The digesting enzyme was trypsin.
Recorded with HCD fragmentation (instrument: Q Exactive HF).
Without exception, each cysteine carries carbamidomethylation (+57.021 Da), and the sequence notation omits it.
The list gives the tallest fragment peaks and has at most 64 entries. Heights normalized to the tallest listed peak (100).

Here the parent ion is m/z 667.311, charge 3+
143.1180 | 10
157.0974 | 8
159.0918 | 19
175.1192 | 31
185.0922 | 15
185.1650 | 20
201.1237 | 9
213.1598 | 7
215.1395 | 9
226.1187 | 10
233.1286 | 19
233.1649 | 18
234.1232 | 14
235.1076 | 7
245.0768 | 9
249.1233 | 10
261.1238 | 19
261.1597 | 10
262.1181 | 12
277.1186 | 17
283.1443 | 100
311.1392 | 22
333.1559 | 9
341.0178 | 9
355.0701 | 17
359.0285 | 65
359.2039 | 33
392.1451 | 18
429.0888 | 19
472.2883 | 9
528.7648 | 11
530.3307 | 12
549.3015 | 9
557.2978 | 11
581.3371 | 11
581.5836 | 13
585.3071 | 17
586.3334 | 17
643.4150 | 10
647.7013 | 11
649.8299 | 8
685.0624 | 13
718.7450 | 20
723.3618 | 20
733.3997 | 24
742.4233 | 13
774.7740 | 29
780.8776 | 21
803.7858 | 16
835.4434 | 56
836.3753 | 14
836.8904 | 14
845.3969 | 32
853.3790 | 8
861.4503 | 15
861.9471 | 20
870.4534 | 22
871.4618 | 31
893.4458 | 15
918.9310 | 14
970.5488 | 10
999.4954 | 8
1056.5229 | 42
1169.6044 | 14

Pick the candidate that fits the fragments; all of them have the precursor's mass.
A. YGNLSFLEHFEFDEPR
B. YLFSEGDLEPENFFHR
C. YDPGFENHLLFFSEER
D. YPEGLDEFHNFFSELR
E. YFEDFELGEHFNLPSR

Chosen: E (YFEDFELGEHFNLPSR). The number of matched b and y ions is 2 for A, 2 for B, 2 for C, 3 for D and 17 for E.

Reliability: 0.99
Ions assigned: a2+ at 283.1443, y9+ at 1056.5229, y3+ at 359.2039, y14++ at 845.3969, y1+ at 175.1192, y6+ at 733.3997, b2+ at 311.1392, y7+ at 870.4534, y13++ at 780.8776, y12++ at 723.3618, int FED at 392.1451, int FE at 277.1186, y10++ at 585.3071, y5+ at 586.3334, int PS at 185.0922, y10+ at 1169.6044, y15++ at 918.9310, y14-NH3++ at 836.8904, int FN-CO at 234.1232, int FN at 262.1181, y9++ at 528.7648, int FE-CO at 249.1233, y4+ at 472.2883, int ED at 245.0768, y11++ at 649.8299, y8+ at 999.4954, int PS-CO at 157.0974